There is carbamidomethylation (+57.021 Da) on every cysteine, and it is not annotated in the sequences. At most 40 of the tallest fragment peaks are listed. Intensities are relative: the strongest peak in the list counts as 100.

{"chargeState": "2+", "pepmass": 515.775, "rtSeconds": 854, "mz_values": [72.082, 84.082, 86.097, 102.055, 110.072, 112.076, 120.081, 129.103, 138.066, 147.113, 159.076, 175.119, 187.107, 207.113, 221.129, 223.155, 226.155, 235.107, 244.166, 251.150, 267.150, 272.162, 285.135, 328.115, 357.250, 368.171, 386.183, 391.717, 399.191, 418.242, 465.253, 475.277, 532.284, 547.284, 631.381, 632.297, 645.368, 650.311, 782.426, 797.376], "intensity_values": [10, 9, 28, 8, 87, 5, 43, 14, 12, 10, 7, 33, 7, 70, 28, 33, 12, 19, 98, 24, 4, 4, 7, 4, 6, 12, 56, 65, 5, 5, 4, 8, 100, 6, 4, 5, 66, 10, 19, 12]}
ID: TFHIGGAATR
Chance of being right: 99%
Other contenders: none close
Modifications: none; Molecular formula: C45H71N15O13; Monoisotopic mass: 1029.5356 Da; Explained intensity: 63%; Cleavages seen: 6 of 9; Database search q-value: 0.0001; Protein: DNA-directed RNA polymerase subunit beta' (rpoC, Q1D7U2); Position in protein: 925-934; Organism: Myxococcus xanthus; Stretches of unproven order: A7-T9
Labelled peaks: Imm-L/I (86.097); Imm-H (110.072); Imm-F (120.081); y1 (175.119); a2 (221.129); internal-HI-CO (223.155); internal-HI (251.150); internal-FH (285.135); b3-H2O (368.171); b3 (386.183); y8++ (391.717); y4 (418.242); y9++ (465.253); y6 (532.284); y7 (645.368); y8 (782.426)

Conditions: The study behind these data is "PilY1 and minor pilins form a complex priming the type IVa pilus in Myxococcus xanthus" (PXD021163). The sample under study is from Myxococcus xanthus DK 1622. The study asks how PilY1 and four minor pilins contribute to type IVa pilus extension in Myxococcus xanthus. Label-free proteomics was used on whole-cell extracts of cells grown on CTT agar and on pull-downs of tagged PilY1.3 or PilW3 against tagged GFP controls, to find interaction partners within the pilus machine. Sample details: strain: DK1622 derivative. Peptides were generated by digestion with trypsin. Mass spectrometer: Q Exactive.